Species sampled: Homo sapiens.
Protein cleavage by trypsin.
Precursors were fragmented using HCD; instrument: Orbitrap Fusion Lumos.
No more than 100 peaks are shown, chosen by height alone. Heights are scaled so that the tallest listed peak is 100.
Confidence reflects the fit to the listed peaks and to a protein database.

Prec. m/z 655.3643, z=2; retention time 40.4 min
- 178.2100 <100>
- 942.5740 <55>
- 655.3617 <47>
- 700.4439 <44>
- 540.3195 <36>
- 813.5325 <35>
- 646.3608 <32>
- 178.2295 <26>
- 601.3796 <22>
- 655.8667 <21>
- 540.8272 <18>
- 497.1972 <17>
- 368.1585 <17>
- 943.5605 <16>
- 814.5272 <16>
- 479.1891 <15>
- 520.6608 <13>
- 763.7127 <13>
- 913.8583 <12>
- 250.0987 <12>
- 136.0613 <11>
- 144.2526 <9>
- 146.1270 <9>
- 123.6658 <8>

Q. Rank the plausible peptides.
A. ETHEIVALK[GG]R, 99%

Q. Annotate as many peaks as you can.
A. 601.38 [y4], 700.44 [y5 +V], 813.53 [y6 +I], 942.57 [y7 +E], 540.32 [y8^2+ +H], 368.16 [b3 +ETH], 497.20 [b4 +E], 479.19 [b4-H2O], 646.36 [prec-H2O^2+], 655.36 [prec^2+], 655.87 [prec^2+ isotope]

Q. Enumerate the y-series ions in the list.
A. y4, y5, y6, y7 and y8.

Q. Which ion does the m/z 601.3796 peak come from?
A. At m/z 601.3796: y4, corresponding to the last 4 residues (ALKR), charge 1+.

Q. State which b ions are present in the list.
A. b3 and b4.